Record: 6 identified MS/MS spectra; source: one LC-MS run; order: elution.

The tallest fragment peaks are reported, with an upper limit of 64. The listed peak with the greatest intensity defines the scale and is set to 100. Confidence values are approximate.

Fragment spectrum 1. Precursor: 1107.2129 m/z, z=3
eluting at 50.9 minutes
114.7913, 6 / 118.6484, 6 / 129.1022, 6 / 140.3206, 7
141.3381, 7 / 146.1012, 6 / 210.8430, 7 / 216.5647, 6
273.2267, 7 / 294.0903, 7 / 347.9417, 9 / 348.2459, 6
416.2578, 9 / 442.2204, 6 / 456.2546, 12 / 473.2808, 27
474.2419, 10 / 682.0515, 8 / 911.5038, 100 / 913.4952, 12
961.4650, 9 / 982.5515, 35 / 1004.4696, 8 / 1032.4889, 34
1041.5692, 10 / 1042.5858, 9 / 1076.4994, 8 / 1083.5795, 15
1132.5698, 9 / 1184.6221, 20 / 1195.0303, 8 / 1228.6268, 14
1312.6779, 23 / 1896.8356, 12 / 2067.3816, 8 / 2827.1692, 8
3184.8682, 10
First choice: TKATDAGNTTAPVSGESTSTQGATTAPAGQAAAAVR at M+2
Conf.: 90%
Explained intensity: 55% | Backbone bonds with an ion: 9 of 35 | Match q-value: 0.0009 | Measured neutral mass: 3318.617 Da (M+2 peak)
Matched peaks:
416.2578	y_4
911.5038	y_10
456.2546	y_10^2
982.5515	y_11
1083.5795	y_12
1184.6221	y_13
1312.6779	y_15
961.4650	b_10
1032.4889	b_11
1228.6268	b_13
1195.0303	b_26-18^2

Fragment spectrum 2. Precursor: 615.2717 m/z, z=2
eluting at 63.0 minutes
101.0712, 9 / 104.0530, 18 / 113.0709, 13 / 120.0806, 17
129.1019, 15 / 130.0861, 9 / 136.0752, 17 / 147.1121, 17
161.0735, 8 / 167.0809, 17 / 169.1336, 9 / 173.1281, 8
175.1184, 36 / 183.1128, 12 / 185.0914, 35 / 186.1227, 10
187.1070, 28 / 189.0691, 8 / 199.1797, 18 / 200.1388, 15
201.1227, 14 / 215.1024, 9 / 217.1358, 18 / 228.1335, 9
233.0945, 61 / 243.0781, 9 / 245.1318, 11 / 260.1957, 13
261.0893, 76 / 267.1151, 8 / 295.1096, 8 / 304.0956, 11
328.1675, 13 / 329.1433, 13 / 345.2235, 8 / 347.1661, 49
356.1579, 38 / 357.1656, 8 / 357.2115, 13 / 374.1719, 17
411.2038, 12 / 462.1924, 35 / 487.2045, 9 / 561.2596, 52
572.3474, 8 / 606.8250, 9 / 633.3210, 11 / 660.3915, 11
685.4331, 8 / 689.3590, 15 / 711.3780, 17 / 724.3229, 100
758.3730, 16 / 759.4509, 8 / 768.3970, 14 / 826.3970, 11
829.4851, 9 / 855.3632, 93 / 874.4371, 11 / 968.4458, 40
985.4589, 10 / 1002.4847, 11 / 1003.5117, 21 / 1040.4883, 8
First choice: EMIMYVDGDR at M+1
Conf.: 99%
Explained intensity: 55% | Backbone bonds with an ion: 7 of 9 | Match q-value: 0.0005 | Measured neutral mass: 1228.529 Da (M+1 peak)
Matched peaks:
175.1184	y_1
347.1661	y_3
462.1924	y_4
561.2596	y_5
724.3229	y_6
855.3632	y_7
968.4458	y_8
261.0893	b_2
374.1719	b_3
243.0781	b_2-18
487.2045	b_4-18
233.0945	a_2
187.1070	internal VD-28
215.1024	internal VD
217.1358	internal MI-28
245.1318	internal MI
267.1151	internal MY-28
295.1096	internal MY
104.0530	Imm-M
136.0752	Imm-Y

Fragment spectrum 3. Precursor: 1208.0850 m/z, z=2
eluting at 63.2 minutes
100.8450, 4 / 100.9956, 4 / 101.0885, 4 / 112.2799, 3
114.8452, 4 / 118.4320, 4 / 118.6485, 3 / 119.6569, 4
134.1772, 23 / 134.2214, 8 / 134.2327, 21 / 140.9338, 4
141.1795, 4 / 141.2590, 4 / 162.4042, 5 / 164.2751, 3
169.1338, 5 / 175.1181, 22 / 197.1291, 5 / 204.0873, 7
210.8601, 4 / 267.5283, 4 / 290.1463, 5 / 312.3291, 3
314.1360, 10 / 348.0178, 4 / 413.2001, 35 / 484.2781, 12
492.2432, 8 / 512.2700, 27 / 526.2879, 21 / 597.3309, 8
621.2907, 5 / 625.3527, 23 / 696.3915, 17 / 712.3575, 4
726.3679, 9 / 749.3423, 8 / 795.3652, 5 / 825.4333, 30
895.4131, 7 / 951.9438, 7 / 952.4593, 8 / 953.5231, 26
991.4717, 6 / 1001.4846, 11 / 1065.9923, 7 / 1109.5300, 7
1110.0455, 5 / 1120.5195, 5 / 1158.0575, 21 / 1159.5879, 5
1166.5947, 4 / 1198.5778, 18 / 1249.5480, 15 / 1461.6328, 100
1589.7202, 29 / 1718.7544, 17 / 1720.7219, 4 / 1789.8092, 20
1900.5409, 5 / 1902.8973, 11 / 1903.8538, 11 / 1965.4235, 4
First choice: VPSEVIAEKPDEEEIQETTDR at M+1
Conf.: 99%
Explained intensity: 75% | Backbone bonds with an ion: 17 of 20 | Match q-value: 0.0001 | Measured neutral mass: 2414.155 Da (M+1 peak)
Matched peaks:
175.1181	y_1
290.1463	y_2
492.2432	y_4
621.2907	y_5
749.3423	y_6
991.4717	y_8
1120.5195	y_9
1249.5480	y_10
1461.6328	y_12
1589.7202	y_13
795.3652	y_13^2
1718.7544	y_14
1789.8092	y_15
895.4131	y_15^2
1902.8973	y_16
951.9438	y_16^2
1001.4846	y_17^2
1065.9923	y_18^2
1109.5300	y_19^2
1158.0575	y_20^2
197.1291	b_2
413.2001	b_4
512.2700	b_5
625.3527	b_6
696.3915	b_7
825.4333	b_8
953.5231	b_9
712.3575	b_13^2
169.1338	a_2
484.2781	a_5
1198.5778	precursor-18^2
314.1360	internal PSE
526.2879	internal PSEVI

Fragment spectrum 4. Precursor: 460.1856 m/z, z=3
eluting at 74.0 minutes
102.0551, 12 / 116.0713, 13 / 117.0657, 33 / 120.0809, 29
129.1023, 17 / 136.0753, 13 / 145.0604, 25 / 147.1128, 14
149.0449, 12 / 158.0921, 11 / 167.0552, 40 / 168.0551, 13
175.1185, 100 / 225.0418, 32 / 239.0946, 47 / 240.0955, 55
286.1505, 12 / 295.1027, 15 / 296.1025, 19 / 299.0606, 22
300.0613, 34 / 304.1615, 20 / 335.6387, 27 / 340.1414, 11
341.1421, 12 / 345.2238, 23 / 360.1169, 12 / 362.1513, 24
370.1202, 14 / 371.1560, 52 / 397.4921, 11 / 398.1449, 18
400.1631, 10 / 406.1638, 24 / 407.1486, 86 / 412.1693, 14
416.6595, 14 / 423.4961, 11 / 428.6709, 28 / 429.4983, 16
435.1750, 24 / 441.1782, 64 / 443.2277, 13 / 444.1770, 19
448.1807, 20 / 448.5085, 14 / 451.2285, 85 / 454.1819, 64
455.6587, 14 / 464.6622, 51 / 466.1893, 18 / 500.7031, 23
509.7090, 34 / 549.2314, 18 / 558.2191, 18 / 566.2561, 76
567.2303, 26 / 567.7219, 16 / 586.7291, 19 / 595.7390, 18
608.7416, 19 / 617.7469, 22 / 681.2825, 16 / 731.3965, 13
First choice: GSTDSVLDDFER + a calcium ion in place of two protons (+37.947 Da) (site open)
Conf.: 90%
Measured neutral mass: 1377.535 Da
Matched peaks:
175.1185	y_1
304.1615	y_2
451.2285	y_3
566.2561	y_4
360.1169	y_5^2
416.6595	y_6^2
466.1893	y_7^2
509.7090	y_8^2
617.7469	y_10^2
412.1693	y_10^3
441.1782	y_11^3
145.0604	b_2
158.0921	y_1-17
286.1505	y_2-18
549.2314	y_4-17
500.7031	y_8-18^2
558.2191	y_9-18^2
608.7416	y_10-18^2
117.0657	a_2
454.1819	precursor-18^3
102.0551	Imm-E
120.0809	Imm-F

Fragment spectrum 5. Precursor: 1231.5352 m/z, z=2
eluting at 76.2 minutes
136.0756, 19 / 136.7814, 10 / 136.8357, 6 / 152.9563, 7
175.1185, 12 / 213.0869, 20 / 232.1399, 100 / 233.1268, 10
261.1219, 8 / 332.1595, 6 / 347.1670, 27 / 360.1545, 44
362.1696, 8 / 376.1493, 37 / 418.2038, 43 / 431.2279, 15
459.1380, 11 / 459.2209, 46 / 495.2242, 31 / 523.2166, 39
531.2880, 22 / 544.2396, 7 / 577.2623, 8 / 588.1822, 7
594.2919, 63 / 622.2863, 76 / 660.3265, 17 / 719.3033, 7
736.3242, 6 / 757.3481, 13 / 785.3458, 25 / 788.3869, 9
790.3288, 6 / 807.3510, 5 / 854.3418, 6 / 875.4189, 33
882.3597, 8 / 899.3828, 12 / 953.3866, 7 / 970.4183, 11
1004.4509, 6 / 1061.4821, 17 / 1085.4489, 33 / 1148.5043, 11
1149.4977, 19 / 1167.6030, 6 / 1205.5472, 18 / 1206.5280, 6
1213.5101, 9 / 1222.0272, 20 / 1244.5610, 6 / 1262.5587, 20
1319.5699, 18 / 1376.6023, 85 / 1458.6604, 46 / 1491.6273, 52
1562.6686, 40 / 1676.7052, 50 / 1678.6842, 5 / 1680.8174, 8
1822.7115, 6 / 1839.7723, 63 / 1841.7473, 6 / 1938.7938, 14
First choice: YPDFVYNADGGGGSGESQELADGR at M+1
Conf.: 99%
Explained intensity: 85% | Backbone bonds with an ion: 23 of 23 | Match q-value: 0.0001 | Measured neutral mass: 2461.056 Da (M+1 peak)
Matched peaks:
175.1185	y_1
232.1399	y_2
347.1670	y_3
418.2038	y_4
531.2880	y_5
660.3265	y_6
788.3869	y_7
875.4189	y_8
1004.4509	y_9
1061.4821	y_10
1148.5043	y_11
1205.5472	y_12
1262.5587	y_13
1319.5699	y_14
1376.6023	y_15
1491.6273	y_16
1562.6686	y_17
1676.7052	y_18
1839.7723	y_19
1149.4977	y_23^2
261.1219	b_2
376.1493	b_3
523.2166	b_4
622.2863	b_5
785.3458	b_6
899.3828	b_7
970.4183	b_8
1085.4489	b_9
1244.5610	y_13-18
882.3597	b_7-17
233.1268	a_2
495.2242	a_4
594.2919	a_5
757.3481	a_6
1222.0272	precursor-18^2
213.0869	internal PD
360.1545	internal PDF
362.1696	internal DFV
459.2209	internal PDFV
736.3242	internal PDFVYN
136.0756	Imm-Y

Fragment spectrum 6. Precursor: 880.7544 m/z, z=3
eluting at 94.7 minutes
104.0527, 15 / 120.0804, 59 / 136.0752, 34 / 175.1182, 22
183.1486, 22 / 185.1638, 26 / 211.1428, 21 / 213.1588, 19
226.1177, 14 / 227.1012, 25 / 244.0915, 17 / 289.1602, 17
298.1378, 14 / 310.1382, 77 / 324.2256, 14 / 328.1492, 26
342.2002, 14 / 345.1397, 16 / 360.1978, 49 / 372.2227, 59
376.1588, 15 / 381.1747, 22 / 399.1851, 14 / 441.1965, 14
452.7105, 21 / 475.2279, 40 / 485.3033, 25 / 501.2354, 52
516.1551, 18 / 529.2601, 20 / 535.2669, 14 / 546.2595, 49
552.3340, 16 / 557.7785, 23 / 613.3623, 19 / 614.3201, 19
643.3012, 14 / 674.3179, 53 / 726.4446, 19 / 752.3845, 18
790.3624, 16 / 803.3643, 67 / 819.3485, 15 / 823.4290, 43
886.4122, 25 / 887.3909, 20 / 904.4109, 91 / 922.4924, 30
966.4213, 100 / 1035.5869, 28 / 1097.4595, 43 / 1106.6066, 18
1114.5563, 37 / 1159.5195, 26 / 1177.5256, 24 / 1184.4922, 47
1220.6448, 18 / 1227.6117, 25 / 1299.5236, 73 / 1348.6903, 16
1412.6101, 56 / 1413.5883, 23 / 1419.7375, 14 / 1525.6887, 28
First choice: QDTLAGGFNPLLLDSMYEQADANR at M+1
Conf.: 99%
Explained intensity: 58% | Backbone bonds with an ion: 19 of 23 | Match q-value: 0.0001 | Measured neutral mass: 2639.241 Da (M+1 peak)
Matched peaks:
175.1182	y_1
289.1602	y_2
360.1978	y_3
475.2279	y_4
546.2595	y_5
674.3179	y_6
803.3643	y_7
966.4213	y_8
1097.4595	y_9
1184.4922	y_10
1299.5236	y_11
1412.6101	y_12
1525.6887	y_13
244.0915	b_2
345.1397	b_3
529.2601	b_5
643.3012	b_7
790.3624	b_8
904.4109	b_9
1114.5563	b_11
441.1965	b_4-17
886.4122	b_9-18
887.3909	b_9-17
183.1486	internal PL-28
211.1428	internal PL
324.2256	internal PLL
342.2002	internal LLD
376.1588	internal GGFN
552.3340	internal PLLLD
104.0527	Imm-M
120.0804	Imm-F
136.0752	Imm-Y

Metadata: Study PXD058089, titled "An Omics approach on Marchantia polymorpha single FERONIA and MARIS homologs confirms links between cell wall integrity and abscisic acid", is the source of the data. Source organism: Marchantia polymorpha. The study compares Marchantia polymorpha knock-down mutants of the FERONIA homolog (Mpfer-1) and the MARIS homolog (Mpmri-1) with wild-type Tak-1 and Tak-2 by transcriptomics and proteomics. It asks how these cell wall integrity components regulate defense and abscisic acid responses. Experimental condition: run type: fraction series; material: thallus with rhizoids; pooled conditions: Tak-1, Tak-2, Mpfer-1, Mpmri-1; extract: strong cation exchange fractionation; fraction: SCX fraction 5. Proteins were cut into peptides with trypsin. Fragmentation was carried out by HCD, with Q Exactive Plus as the instrument.